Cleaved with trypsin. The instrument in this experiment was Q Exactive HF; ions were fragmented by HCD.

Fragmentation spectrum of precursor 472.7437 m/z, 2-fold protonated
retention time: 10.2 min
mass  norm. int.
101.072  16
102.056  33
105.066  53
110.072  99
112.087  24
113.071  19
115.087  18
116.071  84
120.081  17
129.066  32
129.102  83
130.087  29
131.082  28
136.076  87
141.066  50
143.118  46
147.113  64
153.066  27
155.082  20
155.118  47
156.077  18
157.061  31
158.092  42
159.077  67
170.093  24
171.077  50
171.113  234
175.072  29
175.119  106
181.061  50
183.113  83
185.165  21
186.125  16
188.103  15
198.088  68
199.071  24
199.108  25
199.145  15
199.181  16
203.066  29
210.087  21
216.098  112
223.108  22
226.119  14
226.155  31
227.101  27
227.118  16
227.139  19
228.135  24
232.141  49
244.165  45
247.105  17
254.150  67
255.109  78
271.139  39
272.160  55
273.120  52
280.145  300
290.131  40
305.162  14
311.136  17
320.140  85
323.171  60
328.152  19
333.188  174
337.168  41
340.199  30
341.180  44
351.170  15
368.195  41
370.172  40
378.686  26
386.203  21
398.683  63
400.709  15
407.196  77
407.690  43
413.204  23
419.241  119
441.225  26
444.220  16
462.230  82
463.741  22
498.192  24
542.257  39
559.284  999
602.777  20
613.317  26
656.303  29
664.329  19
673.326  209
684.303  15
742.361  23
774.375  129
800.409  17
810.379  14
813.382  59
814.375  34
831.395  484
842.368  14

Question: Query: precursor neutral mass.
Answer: Using (m/z − 1.00728) × 2, the mass is 943.473 Da.

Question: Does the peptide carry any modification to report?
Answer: No reportable modification.

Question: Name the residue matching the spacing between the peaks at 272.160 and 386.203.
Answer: It works out to 114.043, which fits asparagine (N) (residue mass 114.043).

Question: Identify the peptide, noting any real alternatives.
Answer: IGTNPETGR
Estimated probability: 99%

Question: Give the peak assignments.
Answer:
ion	m/z
imm(E)	102.056
imm(R-NH3)	112.087
internal-GT-CO	131.082
internal-GT-H2O	141.066
a2	143.118
y1-NH3	158.092
internal-GT	159.077
b2	171.113
y1	175.119
internal-TN-CO	188.103
internal-TN-H2O	198.088
internal-PE-CO	199.108
internal-TN	216.098
y4-NH3++	223.108
internal-PE	227.101
y2	232.141
a3	244.165
b3-H2O	254.150
internal-GTN-H2O	255.109
y5-H2O++	271.139
b3	272.160
internal-GTN	273.120
y5++	280.145
internal-PET	328.152
y3	333.188
y6++	337.168
b4-H2O	368.195
internal-GTNP	370.172
y7-H2O++	378.686
b4	386.203
y8-H2O++	407.196
y8-NH3++	407.690
y4-H2O	444.220
y4	462.230
p-H2O++	463.741
y5-NH3	542.257
y5	559.284
y6-NH3	656.303
y6	673.326
y7	774.375
y8-H2O	813.382
y8-NH3	814.375
y8	831.395

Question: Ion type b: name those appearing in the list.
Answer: b2, b3 and b4.